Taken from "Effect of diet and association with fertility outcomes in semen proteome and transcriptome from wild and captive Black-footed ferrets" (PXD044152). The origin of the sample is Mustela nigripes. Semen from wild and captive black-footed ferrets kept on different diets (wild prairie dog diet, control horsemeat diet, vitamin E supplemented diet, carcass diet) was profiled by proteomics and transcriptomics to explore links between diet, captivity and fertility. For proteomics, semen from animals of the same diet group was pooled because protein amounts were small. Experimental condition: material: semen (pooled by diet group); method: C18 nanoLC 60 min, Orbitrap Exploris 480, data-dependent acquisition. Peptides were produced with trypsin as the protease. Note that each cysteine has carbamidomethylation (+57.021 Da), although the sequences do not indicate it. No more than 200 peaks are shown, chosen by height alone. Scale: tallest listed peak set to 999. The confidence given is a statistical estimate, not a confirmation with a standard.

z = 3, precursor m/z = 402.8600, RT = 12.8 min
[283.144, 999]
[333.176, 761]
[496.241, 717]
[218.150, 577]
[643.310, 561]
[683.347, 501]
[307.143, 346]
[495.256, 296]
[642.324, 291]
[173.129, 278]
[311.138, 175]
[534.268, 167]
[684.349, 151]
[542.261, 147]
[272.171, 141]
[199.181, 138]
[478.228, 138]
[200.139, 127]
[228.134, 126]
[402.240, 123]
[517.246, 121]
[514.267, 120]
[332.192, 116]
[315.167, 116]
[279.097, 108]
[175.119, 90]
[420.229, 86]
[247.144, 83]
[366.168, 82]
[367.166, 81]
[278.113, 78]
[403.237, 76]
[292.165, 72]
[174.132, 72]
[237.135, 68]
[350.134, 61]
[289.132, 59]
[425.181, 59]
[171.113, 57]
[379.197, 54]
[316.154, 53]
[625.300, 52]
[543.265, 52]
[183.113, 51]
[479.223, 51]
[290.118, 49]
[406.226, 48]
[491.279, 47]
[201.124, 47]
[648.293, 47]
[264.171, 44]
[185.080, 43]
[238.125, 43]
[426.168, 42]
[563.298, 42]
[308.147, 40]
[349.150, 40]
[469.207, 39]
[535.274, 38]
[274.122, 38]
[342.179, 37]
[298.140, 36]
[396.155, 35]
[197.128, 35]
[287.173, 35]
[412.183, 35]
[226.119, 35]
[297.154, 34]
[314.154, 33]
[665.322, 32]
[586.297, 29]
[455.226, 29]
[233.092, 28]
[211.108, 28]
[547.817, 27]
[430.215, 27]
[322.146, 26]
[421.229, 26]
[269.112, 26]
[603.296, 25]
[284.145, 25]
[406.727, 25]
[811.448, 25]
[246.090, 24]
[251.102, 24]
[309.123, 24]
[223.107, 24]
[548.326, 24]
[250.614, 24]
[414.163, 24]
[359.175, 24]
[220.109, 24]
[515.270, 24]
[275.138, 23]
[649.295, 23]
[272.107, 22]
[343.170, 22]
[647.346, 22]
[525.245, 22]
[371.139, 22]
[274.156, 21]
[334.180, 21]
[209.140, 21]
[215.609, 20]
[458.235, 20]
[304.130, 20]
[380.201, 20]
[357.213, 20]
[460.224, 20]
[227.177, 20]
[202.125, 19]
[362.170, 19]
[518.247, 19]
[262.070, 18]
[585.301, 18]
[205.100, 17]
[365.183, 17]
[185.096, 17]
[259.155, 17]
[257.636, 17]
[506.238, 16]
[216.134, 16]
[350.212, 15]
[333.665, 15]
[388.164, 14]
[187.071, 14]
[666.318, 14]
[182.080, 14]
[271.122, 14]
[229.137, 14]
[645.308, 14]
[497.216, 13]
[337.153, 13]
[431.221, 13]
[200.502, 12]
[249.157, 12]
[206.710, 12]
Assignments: 307.143 y2 | 420.229 y3 | 534.268 y4 | 292.165 b2 | 379.197 b3 | 542.261 b4 | 337.153 b5(2+) | 289.132 y2-18 | 290.118 y2-17 | 517.246 y4-17 | 274.156 b2-18 | 275.138 b2-17 | 362.170 b3-17 | 264.171 a2 | 514.267 a4 | 308.147 y2 iso1 | 380.201 b3 iso1 | 421.229 y3 iso1 | 515.270 a4 iso1 | 518.247 y4-17 iso1 | 535.274 y4 iso1 | 543.265 b4 iso1
Peptide call: KYSYMNICK
How sure: high
Could also be: none in contention
Mods: only the fixed ones
Formula: C53H83N13O15S2
Mass error: +0.7 ppm
Share of listed intensity explained: 14%
Bonds covered: 6 of 8
From protein: Outer dense fiber protein 1 (ODF1, M3YUL5)